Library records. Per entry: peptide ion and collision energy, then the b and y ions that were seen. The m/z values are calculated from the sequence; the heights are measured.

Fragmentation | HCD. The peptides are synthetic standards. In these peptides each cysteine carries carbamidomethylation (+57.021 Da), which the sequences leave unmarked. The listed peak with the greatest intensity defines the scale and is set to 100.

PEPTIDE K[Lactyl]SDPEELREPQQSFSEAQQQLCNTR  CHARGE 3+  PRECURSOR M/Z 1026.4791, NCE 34
175.119 49 y1+
276.167 21 y2+
288.155 52 b2+
390.210 30 y3+
403.182 100 b3+
741.344 9 y12++
758.320 13 b6+
798.879 8 b13++
1156.548 25 b9+
1381.659 20 b11+
1481.680 25 y12+
1509.718 15 b12+

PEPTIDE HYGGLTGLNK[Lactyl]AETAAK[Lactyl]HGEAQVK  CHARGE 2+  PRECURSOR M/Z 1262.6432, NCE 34
301.130 100 b2+
415.172 24 b4+
445.277 25 y4+
528.257 26 b5+
629.304 17 b6+
631.341 49 y6+
686.326 17 b7+
768.400 57 y7+
913.453 19 b9+
1039.553 26 y9+
1076.027 20 b20++
1113.569 18 b10+
1211.638 20 y11+
1340.680 16 y12+
1556.770 15 b15+
1756.886 18 b16+
1895.982 13 y17+

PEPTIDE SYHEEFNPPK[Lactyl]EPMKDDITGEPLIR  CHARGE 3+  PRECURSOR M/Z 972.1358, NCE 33
175.119 41 y1+
388.162 63 b3+
498.340 63 y4+
517.204 31 b4+
646.247 35 b5+
684.404 35 y6+
785.452 69 y7+
793.315 29 b6+
898.536 26 y8+
907.358 69 b7+
907.472 12 y15++
951.422 12 b15++
1004.411 13 b8+
1004.525 100 y17++
1013.563 45 y9+
1061.546 11 y18++
1128.589 65 y10+
1199.602 10 y20++
1264.123 15 y21++

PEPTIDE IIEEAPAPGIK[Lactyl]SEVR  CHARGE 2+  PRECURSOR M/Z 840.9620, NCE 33
175.119 8 y1+
227.175 15 b2+
274.187 3 y2+
356.218 6 b3+
479.272 20 y8++
485.261 6 b4+
490.262 3 y4+
556.298 1 b5+
563.317 3 y10++
653.350 1 b6+
690.378 4 y5+
803.462 1 y6+
860.484 4 y7+
957.536 34 y8+
1028.573 7 y9+
1125.626 100 y10+
1196.663 12 y11+
1325.706 8 y12+
1454.749 10 y13+